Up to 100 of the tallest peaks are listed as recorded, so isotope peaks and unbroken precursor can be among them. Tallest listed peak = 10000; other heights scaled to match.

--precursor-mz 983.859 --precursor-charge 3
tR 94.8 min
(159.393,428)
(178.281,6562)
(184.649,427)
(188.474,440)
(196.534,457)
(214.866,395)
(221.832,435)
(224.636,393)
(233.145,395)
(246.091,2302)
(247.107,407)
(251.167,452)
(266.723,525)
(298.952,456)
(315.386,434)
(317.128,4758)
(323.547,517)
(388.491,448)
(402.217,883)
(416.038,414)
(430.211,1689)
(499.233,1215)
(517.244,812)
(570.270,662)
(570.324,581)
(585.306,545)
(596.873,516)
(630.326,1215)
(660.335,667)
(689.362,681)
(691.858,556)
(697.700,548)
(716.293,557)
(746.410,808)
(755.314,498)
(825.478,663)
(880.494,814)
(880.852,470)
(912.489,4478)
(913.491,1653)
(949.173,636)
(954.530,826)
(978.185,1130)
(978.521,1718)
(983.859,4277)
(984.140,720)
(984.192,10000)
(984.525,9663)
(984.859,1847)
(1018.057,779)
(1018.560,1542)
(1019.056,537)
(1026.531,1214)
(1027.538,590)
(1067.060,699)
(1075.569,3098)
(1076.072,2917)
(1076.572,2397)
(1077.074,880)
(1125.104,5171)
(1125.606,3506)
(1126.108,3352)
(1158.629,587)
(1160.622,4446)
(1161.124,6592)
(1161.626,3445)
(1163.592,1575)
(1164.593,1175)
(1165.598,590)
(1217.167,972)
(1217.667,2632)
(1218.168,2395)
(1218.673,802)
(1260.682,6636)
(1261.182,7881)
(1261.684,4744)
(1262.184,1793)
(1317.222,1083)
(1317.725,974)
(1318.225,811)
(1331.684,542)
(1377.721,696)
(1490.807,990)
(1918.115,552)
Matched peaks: y(9) 912.49, y(10) +N 1026.53, y(11) +H 1163.59, y(13) +TI 1377.72, y(13)^2 689.36, y(14) +L 1490.81, y(17)^2 +VAV 880.49, y(19)^2 +QF 1018.06, y(20)^2 +D 1075.57, y(21)^2 +V 1125.10, y(22)^2 +A 1160.62, y(23)^2 +L 1217.17, y(24)^2 +S 1260.68, y(25)^2 +I 1317.22, b(2) +MN 246.09, b(3) +A 317.13, b(4) +I 430.21, b(5) +S 517.24, b(6) +L 630.33, y(20)-NH3^2 1067.06, b(5)-H2O 499.23, a(4) 402.22, parent-NH3^3 978.19, parent^3 983.86, y(9) iso1 913.49, parent-NH3^3 iso1 978.52, parent^3 iso1 984.19, parent^3 iso2 984.53, parent^3 iso3 984.86, y(19)^2 iso1 1018.56, y(19)^2 iso2 1019.06, y(10) iso1 1027.54, y(20)^2 iso1 1076.07, y(20)^2 iso2 1076.57, y(20)^2 iso3 1077.07, y(21)^2 iso1 1125.61, y(21)^2 iso2 1126.11, y(22)^2 iso1 1161.12, y(22)^2 iso2 1161.63, y(11) iso1 1164.59, y(11) iso2 1165.60, y(23)^2 iso1 1217.67, y(23)^2 iso2 1218.17, y(23)^2 iso3 1218.67, y(24)^2 iso1 1261.18, y(24)^2 iso2 1261.68, y(24)^2 iso3 1262.18, y(25)^2 iso1 1317.73, y(25)^2 iso2 1318.23
Sequence: MNAISLAVDQFVAVLTIHNPPANALSSR
How sure: 99%
Chemical formula: C130H213N37O39S | Calculated monoisotopic mass: 2948.5542 Da | Intensity explained: 84% | Protein: Probable enoyl-CoA hydratase (fadB, P94549) | Residues: 1-28 | Species: Bacillus subtilis | Measured neutral mass: 2948.555 Da | Residues the ladder does not order: M1-N2, Q10-F11, V12-V14, T16-I17, P20-R28

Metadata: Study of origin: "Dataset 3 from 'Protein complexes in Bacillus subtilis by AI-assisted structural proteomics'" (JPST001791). The sample was obtained from Bacillus subtilis subsp. subtilis str. 168. The sample: strain: 168; material: cells, soluble proteome; treatment: in-cell crosslinking with DSSO; extract: crosslinked peptides enriched by cation exchange and size exclusion chromatography. Enzyme used for proteolysis: trypsin. Analysis was carried out on Orbitrap Fusion Lumos.